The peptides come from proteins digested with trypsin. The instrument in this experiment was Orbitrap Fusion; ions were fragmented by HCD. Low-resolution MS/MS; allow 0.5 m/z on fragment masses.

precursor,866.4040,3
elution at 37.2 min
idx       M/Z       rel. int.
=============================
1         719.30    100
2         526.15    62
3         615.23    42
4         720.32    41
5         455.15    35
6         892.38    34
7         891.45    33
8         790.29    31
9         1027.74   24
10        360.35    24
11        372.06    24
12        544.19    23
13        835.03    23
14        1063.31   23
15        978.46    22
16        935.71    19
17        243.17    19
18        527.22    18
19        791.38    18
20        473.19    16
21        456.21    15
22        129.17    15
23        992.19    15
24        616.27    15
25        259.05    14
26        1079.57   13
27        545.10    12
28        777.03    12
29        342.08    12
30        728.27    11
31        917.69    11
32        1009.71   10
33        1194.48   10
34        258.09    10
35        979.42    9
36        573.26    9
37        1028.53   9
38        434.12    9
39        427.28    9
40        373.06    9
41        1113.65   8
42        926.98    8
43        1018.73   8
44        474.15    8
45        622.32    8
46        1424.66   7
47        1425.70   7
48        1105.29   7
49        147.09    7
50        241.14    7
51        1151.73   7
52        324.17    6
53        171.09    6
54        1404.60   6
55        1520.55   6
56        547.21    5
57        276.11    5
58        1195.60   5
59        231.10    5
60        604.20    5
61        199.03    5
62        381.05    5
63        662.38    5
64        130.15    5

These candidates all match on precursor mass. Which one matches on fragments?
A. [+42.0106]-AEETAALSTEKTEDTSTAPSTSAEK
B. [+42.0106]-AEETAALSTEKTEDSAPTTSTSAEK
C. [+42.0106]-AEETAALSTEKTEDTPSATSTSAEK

Answer: A

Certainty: very high, 99%
Fragment matches: 719.30 y7, 526.15 b5-H2O, 615.23 b6, 720.32 y7 13C, 455.15 b4-H2O, 892.38 y17 2+, 891.45 y9, 790.29 y8, 1027.74 y20 2+, 360.35 y7 2+, 372.06 b3, 544.19 b5, 1063.31 y21 2+, 978.46 y10, 935.71 y18 2+, 243.17 b2, 527.22 b5-H2O 13C, 791.38 y8 13C, 473.19 b4, 129.17 y1-H2O, 992.19 y19 2+, 616.27 b6 13C, 1079.57 y11, 777.03 y15 2+, 728.27 b7, 1194.48 y12, 258.09 y2-H2O, 979.42 y10 13C, 434.12 y4, 373.06 b3 13C, 1113.65 y22 2+, 622.32 y6, 1424.66 y14, 1425.70 y14 13C, 147.09 y1, 276.11 y2, 1195.60 y12 13C, 604.20 y6-H2O, 662.38 y13 2+